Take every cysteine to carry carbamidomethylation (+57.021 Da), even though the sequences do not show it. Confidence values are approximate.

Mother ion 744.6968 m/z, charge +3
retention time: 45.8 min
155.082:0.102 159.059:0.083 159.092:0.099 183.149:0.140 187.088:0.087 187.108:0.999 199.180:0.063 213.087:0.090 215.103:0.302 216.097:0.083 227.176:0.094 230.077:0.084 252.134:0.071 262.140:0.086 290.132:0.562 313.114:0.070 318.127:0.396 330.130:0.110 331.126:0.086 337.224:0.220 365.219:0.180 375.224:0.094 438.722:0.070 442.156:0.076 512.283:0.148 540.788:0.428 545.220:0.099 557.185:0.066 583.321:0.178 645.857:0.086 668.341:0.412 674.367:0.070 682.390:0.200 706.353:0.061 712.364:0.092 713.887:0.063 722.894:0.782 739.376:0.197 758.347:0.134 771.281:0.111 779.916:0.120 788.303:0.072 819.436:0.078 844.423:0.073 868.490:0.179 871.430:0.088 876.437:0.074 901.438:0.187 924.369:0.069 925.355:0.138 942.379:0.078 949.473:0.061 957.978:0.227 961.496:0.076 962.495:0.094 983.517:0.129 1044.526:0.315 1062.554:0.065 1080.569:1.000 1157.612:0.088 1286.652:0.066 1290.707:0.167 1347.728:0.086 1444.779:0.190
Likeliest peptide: DVDNTENPGPLPDSVVAHLDK (confidence 0.99)
Modified residues: none; Molecular formula: C95H150N26O36; Calculated mass: 2231.0706 Da; Intensity explained: 62%; Residues the ladder does not order: N4-T5, P10-L11, S14-V15, D20-K21
Annotated peaks: 1080.57 (y10), 187.11 (a2), 722.89 (y14(2+)), 540.79 (y10(2+)), 215.10 (b2), 682.39 (y6), 1444.78 (y14), 365.22 (int. PGPL), 868.49 (y8), 583.32 (y5), 1290.71 (y12), 512.28 (y4), 925.36 (b9-NH3), 983.52 (y9), 779.92 (y15(2+)), 771.28 (b7-NH3), 330.13 (b3), 155.08 (int. PG), 545.22 (b5), 375.22 (y3), 213.09 (int. PD), 1347.73 (y13), 262.14 (y2), 645.86 (y12(2+)), 331.13 (int. DNT), 230.08 (int. DN), 216.10 (int. NT), 942.38 (b9), 788.30 (b7), 252.13 (int. PGP), 313.11 (int. DNT-H2O), 674.37 (y13(2+)), 924.37 (b9-H2O), 1062.55 (y10-H2O), 713.89 (y14-H2O(2+)), 706.35 (y20(3+))
Looks chimeric with: MWINTYHELPAHAPFGGYK (3+), giving 318.13 (b2), 668.34 (y6), 739.38 (y7), 876.44 (y8), 1044.53 (y10), 1157.61 (y11), 1286.65 (y12)

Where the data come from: Sample source (organism): Photorhabdus laumondii. Cell pellets lysed in deoxycholate buffer, reduced with TCEP, alkylated with chloroacetamide, trypsin digested, desalted on C18 spin columns; nanoLC C18 30 min gradient on Q Exactive Plus, label-free quantification. Digestion: trypsin.